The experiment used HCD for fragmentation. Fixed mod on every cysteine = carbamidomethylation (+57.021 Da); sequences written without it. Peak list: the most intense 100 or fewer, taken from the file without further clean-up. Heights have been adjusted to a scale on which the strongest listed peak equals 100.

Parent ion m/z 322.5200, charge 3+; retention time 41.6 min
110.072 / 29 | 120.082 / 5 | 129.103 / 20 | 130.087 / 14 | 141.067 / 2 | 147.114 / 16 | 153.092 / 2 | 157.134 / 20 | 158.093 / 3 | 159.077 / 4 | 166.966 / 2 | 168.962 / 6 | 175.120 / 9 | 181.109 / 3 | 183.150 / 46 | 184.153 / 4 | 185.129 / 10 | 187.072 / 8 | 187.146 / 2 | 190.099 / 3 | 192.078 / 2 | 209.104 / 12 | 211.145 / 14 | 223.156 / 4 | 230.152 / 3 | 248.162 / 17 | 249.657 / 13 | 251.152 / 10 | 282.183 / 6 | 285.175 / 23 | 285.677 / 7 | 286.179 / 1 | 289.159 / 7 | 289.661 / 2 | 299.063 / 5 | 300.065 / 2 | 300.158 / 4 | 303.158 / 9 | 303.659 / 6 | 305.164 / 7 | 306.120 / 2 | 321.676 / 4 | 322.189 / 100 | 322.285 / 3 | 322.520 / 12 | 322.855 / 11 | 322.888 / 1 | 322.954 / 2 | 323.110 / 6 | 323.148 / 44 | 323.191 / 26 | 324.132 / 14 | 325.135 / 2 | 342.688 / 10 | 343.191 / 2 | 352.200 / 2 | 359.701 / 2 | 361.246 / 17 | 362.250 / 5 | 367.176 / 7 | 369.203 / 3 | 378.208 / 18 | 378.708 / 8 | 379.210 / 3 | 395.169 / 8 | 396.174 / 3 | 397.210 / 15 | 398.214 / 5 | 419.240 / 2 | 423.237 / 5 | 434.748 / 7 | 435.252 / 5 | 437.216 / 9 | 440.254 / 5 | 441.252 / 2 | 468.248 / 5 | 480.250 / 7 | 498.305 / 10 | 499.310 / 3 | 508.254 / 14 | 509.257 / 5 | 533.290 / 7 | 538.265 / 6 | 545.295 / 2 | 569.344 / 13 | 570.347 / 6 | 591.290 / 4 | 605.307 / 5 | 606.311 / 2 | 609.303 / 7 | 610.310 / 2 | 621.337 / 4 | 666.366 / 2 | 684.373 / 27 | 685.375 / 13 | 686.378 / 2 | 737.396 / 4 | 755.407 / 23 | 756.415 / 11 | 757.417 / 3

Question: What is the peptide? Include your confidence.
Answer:
  PLADAHLTK (0.99)

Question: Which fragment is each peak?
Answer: 322.189 internal AHL; 183.150 a2; 110.072 Imm-H; 684.373 y6; 755.407 y7; 285.175 y5^2+; 129.103 y1-H2O; 157.134 internal LA-CO; 378.208 y7^2+; 248.162 y2; 361.246 y3; 147.114 y1; 397.210 b4; 324.132 internal DAH; 211.145 b2; 130.087 y1-NH3; 685.375 y6 13C; 249.657 y4^2+; 569.344 y5; 209.104 internal AH; 322.520 prec^3+; 756.415 y7 13C; 322.855 prec^3+ 13C; 498.305 y4; 342.688 y6^2+; 185.129 internal LA; 251.152 internal HL; 303.158 b6^2+; 437.216 internal DAHL; 378.708 y7^2+ 13C; 187.072 internal AD; 395.169 internal ADAH; 434.748 y8^2+; 285.677 y5^2+ 13C; 570.347 y5 13C; 282.183 b3; 303.659 b6^2+ 13C; 423.237 internal AHLT; 398.214 b4 13C; 440.254 a5; 435.252 y8^2+ 13C; 468.248 b5; 605.307 b6; 362.250 y3 13C; 184.153 a2 13C; 300.158 internal LAD; 737.396 y7-H2O; 159.077 internal AD-CO; 223.156 internal HL-CO; 181.109 internal AH-CO; 369.203 y7-H2O^2+; 499.310 y4 13C; 757.417 y7 13C2; 379.210 y7^2+ 13C2; 230.152 y2-H2O; 396.174 internal ADAH 13C; 343.191 y6^2+ 13C; 325.135 internal DAH 13C; 359.701 b7^2+; 666.366 y6-H2O; 352.200 internal HLT; 606.311 b6 13C; 686.378 y6 13C2; 286.179 y5^2+ 13C2